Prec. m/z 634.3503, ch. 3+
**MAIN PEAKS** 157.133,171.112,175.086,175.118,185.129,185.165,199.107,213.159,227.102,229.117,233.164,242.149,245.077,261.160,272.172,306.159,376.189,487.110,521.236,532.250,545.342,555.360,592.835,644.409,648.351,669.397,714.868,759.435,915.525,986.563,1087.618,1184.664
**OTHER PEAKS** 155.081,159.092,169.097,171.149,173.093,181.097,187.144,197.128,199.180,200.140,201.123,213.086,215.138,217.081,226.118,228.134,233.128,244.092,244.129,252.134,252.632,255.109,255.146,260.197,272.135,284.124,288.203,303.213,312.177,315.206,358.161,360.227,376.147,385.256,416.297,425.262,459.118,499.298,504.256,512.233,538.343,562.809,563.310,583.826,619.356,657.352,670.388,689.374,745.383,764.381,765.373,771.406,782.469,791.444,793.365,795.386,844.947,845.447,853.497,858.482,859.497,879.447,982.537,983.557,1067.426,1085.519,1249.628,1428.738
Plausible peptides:
1. VLFLDEPTAGVDVELRK (prob. 99%)
PTMs: none
Formula: C86H141N21O27
Theoretical neutral mass: 1900.0306 Da
Explained intensity: 37%
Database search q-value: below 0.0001
Protein match: ABC transporter, ATP-binding protein (SPO3642, Q5LMC2)
Residues the ladder does not order: V1-L2, G10-V11, R16-K17
What each peak is: 303.213 (y2) | 416.297 (y3) | 545.342 (y4) | 644.409 (y5) | 759.435 (y6) | 915.525 (y8) | 986.563 (y9) | 1087.618 (y10) | 1184.664 (y11) | 592.835 (y11 2+) | 657.352 (y12 2+) | 1428.738 (y13) | 714.868 (y13 2+) | 771.406 (y14 2+) | 844.947 (y15 2+) | 213.159 (b2) | 360.227 (b3) | 200.140 (y3-NH3 2+) | 583.826 (y11-H2O 2+) | 648.351 (y12-H2O 2+) | 185.165 (a2) | 228.134 (int AGV) | 358.161 (int LDE) | 376.189 (int FLD) | 845.447 (y15 2+ iso1)

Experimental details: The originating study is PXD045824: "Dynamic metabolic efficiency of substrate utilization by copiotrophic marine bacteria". The study's record names Alteromonas macleodii and Ruegeria pomeroyi DSS-3. The sample: strain: DSS-3; material: cells; medium: acetate. The digestion used trypsin. Mass spectrometer: Orbitrap Fusion.